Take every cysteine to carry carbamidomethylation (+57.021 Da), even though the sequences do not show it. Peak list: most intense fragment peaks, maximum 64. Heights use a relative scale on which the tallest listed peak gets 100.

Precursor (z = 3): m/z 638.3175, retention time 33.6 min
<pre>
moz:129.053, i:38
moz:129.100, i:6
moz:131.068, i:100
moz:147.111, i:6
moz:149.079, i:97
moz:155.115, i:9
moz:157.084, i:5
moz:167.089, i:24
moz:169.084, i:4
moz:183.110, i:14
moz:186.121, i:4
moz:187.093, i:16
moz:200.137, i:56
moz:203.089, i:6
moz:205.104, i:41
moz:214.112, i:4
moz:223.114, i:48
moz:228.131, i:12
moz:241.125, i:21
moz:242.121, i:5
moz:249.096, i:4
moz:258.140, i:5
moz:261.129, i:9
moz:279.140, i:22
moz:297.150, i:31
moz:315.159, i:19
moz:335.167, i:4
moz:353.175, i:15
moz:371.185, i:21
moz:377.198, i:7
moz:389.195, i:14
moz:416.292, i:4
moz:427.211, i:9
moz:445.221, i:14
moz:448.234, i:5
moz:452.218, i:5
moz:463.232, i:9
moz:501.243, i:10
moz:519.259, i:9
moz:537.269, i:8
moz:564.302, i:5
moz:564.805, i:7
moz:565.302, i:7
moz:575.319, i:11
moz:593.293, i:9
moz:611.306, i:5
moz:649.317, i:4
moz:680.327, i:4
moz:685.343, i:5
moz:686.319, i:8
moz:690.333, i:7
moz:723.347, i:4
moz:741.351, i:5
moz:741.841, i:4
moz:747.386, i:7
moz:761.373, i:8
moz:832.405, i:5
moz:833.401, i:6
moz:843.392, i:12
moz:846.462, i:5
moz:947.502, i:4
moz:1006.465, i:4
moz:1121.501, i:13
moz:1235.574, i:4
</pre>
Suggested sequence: NLSVQHLDSSAANQATEK, firm
Error: +1.1 ppm | Intensity explained: 26% | Backbone bonds with an ion: 11 of 17 | Stretches of unproven order: N1-L2, V4-Q5, H6-L7, N13-Q14, T16-E17
Peak identities: 129.10 y1-H2O | 147.11 y1 | 200.14 a2 | 228.13 b2 | 258.14 y2-H2O | 297.15 b3-H2O | 315.16 b3 | 377.20 y3 | 445.22 b8-H2O^2 | 448.23 y4 | 452.22 internal-SVQH | 686.32 y13^2 | 690.33 y6 | 741.84 y14-NH3^2 | 761.37 y7 | 832.41 y8 | 833.40 y8 iso1 | 843.39 y16^2 | 1006.47 y10 | 1121.50 y11

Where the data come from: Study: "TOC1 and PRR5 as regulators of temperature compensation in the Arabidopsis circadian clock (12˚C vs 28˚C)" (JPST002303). Sample species: Arabidopsis thaliana. The protease here was trypsin. Data were collected with HCD fragmentation on Orbitrap Exploris 480.